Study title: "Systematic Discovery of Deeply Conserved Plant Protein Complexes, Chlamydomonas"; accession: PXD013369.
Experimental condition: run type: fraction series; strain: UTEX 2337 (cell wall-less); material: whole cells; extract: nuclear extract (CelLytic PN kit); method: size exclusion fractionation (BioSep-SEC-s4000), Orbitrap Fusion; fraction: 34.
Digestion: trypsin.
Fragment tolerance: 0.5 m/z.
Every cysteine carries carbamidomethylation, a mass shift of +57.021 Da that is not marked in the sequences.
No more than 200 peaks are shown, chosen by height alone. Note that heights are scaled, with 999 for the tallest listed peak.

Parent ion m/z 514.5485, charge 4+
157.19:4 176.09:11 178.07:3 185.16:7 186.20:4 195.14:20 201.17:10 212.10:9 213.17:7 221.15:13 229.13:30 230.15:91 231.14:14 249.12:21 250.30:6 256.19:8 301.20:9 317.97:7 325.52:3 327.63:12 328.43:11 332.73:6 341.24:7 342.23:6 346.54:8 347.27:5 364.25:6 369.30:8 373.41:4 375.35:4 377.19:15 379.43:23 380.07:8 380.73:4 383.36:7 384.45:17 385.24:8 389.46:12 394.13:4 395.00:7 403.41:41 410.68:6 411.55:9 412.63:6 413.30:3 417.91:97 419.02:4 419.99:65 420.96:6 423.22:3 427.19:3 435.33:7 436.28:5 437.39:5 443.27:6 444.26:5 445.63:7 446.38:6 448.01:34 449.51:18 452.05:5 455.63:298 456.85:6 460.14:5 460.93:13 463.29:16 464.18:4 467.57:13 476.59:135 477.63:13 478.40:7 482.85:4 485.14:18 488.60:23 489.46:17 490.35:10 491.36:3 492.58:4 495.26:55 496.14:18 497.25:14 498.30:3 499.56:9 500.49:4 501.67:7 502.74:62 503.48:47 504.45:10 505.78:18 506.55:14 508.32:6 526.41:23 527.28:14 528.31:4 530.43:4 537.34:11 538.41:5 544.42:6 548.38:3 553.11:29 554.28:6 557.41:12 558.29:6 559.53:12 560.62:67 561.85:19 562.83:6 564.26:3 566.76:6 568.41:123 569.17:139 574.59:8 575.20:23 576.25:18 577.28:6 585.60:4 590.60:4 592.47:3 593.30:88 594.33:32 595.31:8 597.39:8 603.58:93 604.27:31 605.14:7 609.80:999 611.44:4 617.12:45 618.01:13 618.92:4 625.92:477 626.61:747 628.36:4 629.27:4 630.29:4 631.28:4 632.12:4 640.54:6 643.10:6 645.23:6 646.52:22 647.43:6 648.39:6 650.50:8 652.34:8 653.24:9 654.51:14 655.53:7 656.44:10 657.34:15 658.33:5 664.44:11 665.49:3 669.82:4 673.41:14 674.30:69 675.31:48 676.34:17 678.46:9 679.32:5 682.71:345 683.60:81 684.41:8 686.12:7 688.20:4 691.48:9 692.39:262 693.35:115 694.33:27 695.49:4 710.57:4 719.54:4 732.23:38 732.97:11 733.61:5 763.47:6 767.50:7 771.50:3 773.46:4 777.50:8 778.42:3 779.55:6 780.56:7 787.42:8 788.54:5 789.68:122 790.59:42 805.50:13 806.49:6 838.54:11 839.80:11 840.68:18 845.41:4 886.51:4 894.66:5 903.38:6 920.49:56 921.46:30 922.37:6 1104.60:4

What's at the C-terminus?
Lysine [K].

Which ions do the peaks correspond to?
b11^2+ or y17^3+ at 609.80, y12^2+ at 625.92, y13^2+ at 682.71, y13^3+ at 455.63, b6 at 692.39, y9^2+ at 476.59, y11^2+ at 568.41, y15^2+ at 789.68, b6 13C at 693.35, y12^3+ at 417.91, y17-H2O^3+ at 603.58, b2 at 230.15, b5 at 593.30, y8^2+ at 419.99, b8 at 920.49, y12-H2O^2+ at 617.12, y14^2+ at 732.23, b5 13C at 594.33, b8 13C at 921.46, b10^2+ at 553.11, y14^3+ at 488.60, b5-H2O at 575.20, y5 at 526.41, y11^3+ at 379.43

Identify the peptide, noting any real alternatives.
TQFTDVLDIAIAIKPKPGK
Estimated confidence: very high, 99%

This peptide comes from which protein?
Uncharacterized protein (CHLRE_10g463370v5, A0A2K3DC16), residues 254 to 272.

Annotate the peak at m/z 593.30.
The peak at m/z 593.30 comes from b5, that is, the first 5 residues (TQFTD), charge 1+.

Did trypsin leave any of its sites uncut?
No.